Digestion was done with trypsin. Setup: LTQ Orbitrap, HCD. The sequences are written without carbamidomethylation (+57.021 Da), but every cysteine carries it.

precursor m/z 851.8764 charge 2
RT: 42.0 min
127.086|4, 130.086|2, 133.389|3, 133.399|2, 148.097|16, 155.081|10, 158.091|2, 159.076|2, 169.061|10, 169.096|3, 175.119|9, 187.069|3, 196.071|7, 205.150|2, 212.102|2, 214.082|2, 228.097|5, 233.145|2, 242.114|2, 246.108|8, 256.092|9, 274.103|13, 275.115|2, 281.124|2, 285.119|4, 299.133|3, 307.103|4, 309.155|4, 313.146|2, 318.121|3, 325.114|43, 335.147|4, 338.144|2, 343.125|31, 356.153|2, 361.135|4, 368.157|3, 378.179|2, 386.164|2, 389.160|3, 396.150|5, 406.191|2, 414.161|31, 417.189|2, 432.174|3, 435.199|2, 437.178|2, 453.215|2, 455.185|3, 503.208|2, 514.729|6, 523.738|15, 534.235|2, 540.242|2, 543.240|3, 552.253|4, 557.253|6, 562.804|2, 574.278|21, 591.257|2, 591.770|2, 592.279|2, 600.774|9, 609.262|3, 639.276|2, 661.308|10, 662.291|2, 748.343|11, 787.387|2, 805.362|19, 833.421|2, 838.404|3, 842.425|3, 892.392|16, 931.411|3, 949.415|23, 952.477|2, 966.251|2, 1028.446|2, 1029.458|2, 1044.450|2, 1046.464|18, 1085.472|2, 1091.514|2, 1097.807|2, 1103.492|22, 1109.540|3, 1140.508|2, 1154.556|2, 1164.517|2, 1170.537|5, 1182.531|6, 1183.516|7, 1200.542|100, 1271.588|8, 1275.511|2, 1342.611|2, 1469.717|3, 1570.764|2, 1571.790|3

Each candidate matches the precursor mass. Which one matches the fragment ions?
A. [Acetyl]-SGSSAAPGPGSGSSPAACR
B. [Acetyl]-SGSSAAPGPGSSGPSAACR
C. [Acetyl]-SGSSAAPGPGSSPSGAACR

A, sequence [Acetyl]-SGSSAAPGPGSGSSPAACR. b and y ions that find a matching peak: 22 for A, 20 for B and 20 for C.

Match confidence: 0.99
Fragment matches: 1200.542 is y13; 343.125 is b4-18; 414.161 is b5-18; 949.415 is y10; 1103.492 is y12; 574.278 is y5; 805.362 is y8; 1046.464 is y11; 892.392 is y9; 523.738 is y11(2+); 274.103 is b3; 748.343 is y7; 169.061 is b2-18; 661.308 is y6; 155.081 is internal PG; 600.774 is y13(2+); 256.092 is b3-18; 175.119 is y1; 1271.588 is y14; 246.108 is a3; 1183.516 is y13-17; 1182.531 is y13-18; 557.253 is y5-17; 514.729 is y11-18(2+); 127.086 is internal PG-28; 309.155 is internal PGPG; 552.253 is y12(2+); 335.147 is y2; 361.135 is b4; 299.133 is internal GPGS; 187.069 is b2; 931.411 is y10-18; 432.174 is b5; 543.240 is y12-18(2+); 318.121 is y2-17; 389.160 is y3-17; 169.096 is internal AP; 1085.472 is y12-18; 406.191 is y3; 386.164 is internal PGSGS; 158.091 is y1-17; 242.114 is internal PGS; 639.276 is b8-18; 159.076 is a2; 503.208 is b6; 1342.611 is y15; 212.102 is internal GPG; 1029.458 is y11-17; 1028.446 is y11-18; 591.770 is y13-18(2+)